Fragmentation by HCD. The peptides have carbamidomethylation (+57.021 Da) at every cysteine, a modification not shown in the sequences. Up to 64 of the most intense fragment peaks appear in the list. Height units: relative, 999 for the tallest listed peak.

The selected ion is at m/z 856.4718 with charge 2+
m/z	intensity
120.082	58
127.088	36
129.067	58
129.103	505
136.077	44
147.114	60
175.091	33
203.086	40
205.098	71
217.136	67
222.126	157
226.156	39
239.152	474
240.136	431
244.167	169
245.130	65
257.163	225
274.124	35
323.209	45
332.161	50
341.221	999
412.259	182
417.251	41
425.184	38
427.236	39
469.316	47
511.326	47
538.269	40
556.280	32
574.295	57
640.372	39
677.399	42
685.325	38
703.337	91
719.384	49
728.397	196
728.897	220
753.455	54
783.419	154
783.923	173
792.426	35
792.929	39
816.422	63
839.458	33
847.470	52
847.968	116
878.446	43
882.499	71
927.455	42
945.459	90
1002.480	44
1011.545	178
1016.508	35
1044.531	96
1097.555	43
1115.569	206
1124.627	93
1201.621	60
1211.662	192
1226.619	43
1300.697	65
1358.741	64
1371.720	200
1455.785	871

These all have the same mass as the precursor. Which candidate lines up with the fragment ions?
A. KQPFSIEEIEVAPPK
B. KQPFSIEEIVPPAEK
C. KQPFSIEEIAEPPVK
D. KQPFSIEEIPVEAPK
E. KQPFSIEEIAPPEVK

A fits best.

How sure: secure
Marked peaks:
* 341.221 = y_3
* 1455.785 = y_13
* 129.103 = y_1-H2O
* 239.152 = b_2-H2O
* 240.136 = b_2-NH3
* 257.163 = b_2
* 728.897 = y_13++ iso1
* 1371.720 = b_12
* 728.397 = y_13++
* 1211.662 = y_11
* 412.259 = y_4
* 1011.545 = y_9
* 783.923 = b_14++ iso1
* 244.167 = y_2
* 783.419 = b_14++
* 847.968 = precursor-NH3++
* 1124.627 = y_10
* 703.337 = int PFSIEE
* 882.499 = y_8
* 217.136 = int PF-CO
* 1300.697 = b_11
* 245.130 = int PF
* 1358.741 = y_12
* 147.114 = y_1
* 1201.621 = b_10
* 120.082 = imm. F
* 574.295 = int PFSIE
* 753.455 = y_7
* 847.470 = precursor-H2O++
* 332.161 = int PFS
* 719.384 = y_13-H2O++
* 511.326 = y_5
* 323.209 = y_3-H2O
* 226.156 = y_2-H2O
* 640.372 = y_6
* 792.929 = y_14++ iso1
* 792.426 = y_14++